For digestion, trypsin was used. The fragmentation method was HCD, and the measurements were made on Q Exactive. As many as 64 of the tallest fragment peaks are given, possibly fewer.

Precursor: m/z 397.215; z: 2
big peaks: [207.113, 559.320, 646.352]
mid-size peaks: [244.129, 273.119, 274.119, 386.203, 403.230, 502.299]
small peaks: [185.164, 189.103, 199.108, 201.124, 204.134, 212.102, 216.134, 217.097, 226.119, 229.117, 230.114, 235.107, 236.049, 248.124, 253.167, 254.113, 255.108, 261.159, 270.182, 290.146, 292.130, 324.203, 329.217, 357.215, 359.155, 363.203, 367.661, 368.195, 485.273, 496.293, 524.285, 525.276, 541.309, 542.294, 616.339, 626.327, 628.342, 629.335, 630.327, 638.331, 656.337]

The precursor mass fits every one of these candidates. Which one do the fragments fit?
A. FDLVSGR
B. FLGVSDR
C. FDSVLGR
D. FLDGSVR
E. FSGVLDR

(E)

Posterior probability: 0.99
Peak identities: 201.124 -> int. LD-CO; 207.113 -> a2+; 217.097 -> b2-H2O+; 226.119 -> int. SGV-H2O; 229.117 -> int. LD; 235.107 -> b2+; 244.129 -> int. SGV; 270.182 -> int. GVL; 273.119 -> y2-NH3+; 274.119 -> b3-H2O+; 290.146 -> y2+; 292.130 -> b3+; 357.215 -> int. SGVL; 386.203 -> y3-NH3+; 403.230 -> y3+; 485.273 -> y4-NH3+; 502.299 -> y4+; 541.309 -> y5-H2O+; 542.294 -> y5-NH3+; 559.320 -> y5+; 628.342 -> y6-H2O+; 646.352 -> y6+